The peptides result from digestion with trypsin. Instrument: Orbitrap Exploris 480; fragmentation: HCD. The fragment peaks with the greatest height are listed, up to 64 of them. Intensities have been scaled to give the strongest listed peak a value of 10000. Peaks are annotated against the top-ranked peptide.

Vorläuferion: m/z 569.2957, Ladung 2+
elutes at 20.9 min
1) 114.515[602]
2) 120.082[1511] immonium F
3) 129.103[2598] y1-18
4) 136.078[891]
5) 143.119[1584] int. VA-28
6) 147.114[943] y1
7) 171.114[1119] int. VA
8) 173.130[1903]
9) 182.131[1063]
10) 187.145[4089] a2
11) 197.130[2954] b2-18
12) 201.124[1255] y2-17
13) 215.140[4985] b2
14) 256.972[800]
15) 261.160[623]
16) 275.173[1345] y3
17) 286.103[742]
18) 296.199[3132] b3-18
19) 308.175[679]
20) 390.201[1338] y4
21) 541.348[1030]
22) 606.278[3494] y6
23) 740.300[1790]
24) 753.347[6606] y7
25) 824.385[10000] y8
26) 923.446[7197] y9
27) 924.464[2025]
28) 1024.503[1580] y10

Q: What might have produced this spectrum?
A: LTVAFSEDGAK
Conf.: 99%
Runners-up: none

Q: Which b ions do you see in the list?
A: b2.